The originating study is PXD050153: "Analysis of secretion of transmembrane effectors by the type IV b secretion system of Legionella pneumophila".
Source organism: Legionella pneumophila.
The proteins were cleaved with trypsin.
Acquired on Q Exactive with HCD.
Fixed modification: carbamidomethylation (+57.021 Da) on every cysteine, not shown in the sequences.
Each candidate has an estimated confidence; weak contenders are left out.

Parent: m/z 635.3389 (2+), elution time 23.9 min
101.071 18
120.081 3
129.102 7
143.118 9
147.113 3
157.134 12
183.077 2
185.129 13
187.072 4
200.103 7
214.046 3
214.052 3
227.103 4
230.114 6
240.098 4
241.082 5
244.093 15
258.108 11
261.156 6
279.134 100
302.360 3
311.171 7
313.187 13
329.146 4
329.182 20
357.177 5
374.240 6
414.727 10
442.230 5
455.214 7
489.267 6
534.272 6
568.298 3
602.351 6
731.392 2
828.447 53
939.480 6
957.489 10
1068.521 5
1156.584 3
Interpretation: LAQEPELDLNK
Match probability: 99%
PTMs: none
Monoisotopic mass: 1268.6612 Da
Measured neutral mass: 1268.663 Da
Peptide ends: one end was not made by the enzyme
Residues whose order the peaks leave open: none
Marked peaks: y1 = 147.113 | y2 = 261.156 | y3 = 374.240 | y4 = 489.267 | y5 = 602.351 | y6 = 731.392 | y7 = 828.447 | y7^2 = 414.727 | y8 = 957.489 | y10 = 1156.584 | b2 = 185.129 | b3 = 313.187 | b4 = 442.230 | y1-H2O = 129.102 | y8-H2O = 939.480 | y9-NH3 = 1068.521 | y9-H2O^2 = 534.272 | a2 = 157.134 | internal-AQE = 329.146 | internal-PELD = 455.214 | internal-PELDL = 568.298 | Imm-Q = 101.071